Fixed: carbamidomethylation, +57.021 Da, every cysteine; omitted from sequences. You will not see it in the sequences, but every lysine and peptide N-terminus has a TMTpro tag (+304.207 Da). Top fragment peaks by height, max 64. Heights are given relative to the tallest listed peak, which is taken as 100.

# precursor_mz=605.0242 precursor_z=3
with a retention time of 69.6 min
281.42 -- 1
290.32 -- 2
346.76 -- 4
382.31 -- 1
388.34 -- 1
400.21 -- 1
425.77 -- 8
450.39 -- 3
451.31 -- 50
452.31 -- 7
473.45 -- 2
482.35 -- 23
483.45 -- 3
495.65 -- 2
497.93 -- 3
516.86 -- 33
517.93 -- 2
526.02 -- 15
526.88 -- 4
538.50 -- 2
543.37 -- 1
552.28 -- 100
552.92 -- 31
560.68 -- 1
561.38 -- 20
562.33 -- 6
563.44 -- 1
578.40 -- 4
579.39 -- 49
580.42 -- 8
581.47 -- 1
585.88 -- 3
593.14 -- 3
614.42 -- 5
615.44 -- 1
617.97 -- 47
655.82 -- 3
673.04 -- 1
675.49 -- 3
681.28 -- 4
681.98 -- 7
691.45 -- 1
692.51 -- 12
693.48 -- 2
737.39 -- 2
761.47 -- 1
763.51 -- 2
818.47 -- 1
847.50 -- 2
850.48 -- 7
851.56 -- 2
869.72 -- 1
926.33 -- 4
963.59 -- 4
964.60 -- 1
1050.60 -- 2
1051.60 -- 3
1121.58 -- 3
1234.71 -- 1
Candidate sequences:
1. SSEELLSALQK (prob. 0.99)
Monoisotopic mass: 1812.0490 Da | Precursor error: +1.0 ppm | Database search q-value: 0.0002 | Protein's organism: Homo sapiens
Peak annotations:
| m/z | ion |
|---|---|
| 290.32 | y2²⁺ |
| 346.76 | y3²⁺ |
| 425.77 | y5²⁺ or b5²⁺ |
| 451.31 | y1 |
| 452.31 | y1+i |
| 482.35 | y6²⁺ or b6²⁺ |
| 516.86 | b7-H2O²⁺ |
| 526.02 | b7²⁺ |
| 552.28 | b8-H2O²⁺ |
| 561.38 | y2-H2O or b8²⁺ |
| 579.39 | y2 |
| 617.97 | b9²⁺ |
| 675.49 | y3-NH3 |
| 681.98 | b10²⁺ |
| 692.51 | y3 |
| 693.48 | y3+i |
| 737.39 | b4 |
| 763.51 | y4 |
| 1050.60 | b7 |
| 1121.58 | b8 |
| 1234.71 | b9 |

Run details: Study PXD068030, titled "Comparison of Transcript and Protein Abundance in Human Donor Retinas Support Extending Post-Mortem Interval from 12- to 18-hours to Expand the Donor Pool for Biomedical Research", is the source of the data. This sample is of Homo sapiens origin. The sample: material: retina (macular punch inferior to fovea); mixed in multiplex: post-mortem interval 12 h and 18 h, 7 donors; fraction: high pH fraction 29% acetonitrile. Enzyme: trypsin. Fragmentation was carried out by CID, with Orbitrap Eclipse as the instrument. Low-resolution MS/MS; allow 0.5 m/z on fragment masses.